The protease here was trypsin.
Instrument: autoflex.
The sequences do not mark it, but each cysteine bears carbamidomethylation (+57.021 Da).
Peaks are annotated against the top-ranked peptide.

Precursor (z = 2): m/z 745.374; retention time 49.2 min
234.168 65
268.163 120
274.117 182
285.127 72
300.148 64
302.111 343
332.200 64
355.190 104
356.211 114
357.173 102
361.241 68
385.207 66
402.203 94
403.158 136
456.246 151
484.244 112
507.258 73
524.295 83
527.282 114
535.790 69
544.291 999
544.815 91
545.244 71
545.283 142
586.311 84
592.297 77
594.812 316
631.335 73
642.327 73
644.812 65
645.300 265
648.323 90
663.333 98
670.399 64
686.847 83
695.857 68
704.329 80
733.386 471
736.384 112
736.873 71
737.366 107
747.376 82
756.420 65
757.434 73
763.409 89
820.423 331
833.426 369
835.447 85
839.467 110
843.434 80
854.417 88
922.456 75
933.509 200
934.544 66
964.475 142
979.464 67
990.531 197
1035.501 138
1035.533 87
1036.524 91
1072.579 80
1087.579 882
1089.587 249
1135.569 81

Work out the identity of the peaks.
* 361.241 = y3 +TLK
* 733.386 = y6 +PM(ox)Q
* 820.423 = y7 +S
* 933.509 = y8 +L
* 990.531 = y9 +G
* 1087.579 = y10 +P
* 544.291 = y10^2
* 594.812 = y11^2 +T
* 302.111 = b2 +DW
* 403.158 = b3 +T
* 854.417 = b8
* 756.420 = y7-CH4SO
* 402.203 = y7-NH3^2
* 535.790 = y10-NH3^2
* 586.311 = y11-NH3^2
* 274.117 = a2
* 268.163 = PGL internal

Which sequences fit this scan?
1. DWTPGLSPM(ox)QTLK (confidence 0.99)
Further peaks fit a co-eluting peptide: ADIGVAMGIAGSDVSK, charge 2, m/z 745.88; its peaks: b4 357.173, b6 527.282, y9 833.426, y10 964.475, y11 1035.501